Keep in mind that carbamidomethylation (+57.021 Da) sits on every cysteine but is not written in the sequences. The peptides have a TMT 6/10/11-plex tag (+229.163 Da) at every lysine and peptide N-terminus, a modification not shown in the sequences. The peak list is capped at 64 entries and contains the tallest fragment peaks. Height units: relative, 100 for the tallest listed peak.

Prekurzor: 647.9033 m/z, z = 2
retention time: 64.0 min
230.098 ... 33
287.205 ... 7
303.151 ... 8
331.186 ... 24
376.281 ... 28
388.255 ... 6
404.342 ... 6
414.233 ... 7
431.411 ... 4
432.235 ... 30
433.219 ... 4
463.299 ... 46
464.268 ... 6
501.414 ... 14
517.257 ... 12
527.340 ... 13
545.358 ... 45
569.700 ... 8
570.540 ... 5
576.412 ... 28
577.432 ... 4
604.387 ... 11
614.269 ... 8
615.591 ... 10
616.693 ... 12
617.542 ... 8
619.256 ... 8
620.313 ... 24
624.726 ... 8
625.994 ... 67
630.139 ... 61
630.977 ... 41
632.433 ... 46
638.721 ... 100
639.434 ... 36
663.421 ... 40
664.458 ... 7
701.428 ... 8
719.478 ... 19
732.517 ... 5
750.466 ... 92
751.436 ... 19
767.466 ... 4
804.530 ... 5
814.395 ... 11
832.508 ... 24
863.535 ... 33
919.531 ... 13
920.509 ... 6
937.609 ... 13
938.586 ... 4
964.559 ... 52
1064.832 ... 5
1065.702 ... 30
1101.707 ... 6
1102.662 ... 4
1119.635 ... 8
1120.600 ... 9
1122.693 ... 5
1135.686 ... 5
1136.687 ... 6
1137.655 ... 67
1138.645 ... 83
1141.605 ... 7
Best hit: TTLSSLSK
Confidence: 99%
Lower-ranked matches: none
Mods: only the fixed ones
Chemical formula: C51[13C]8H105N11[15N]2O18
Mass error: +0.8 ppm
Backbone bonds with an ion: 7 of 7
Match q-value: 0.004
Measured neutral mass: 1293.792 Da
Specificity: one end was not made by the enzyme
Assigned peaks: 750.466 [y5], 964.559 [y7], 463.299 [y2], 545.358 [b3], 663.421 [y4], 863.535 [y6], 376.281 [y1], 576.412 [y3], 832.508 [b6], 527.340 [b3-H2O], 919.531 [b7], 701.428 [b5-H2O]

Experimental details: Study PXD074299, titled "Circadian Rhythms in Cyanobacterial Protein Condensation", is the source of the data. Sample source (organism): Synechococcus elongatus PCC 7942 = FACHB-805. Proteins were digested with trypsin. Tandem mass spectra were obtained on Orbitrap Fusion Lumos by means of CID fragmentation.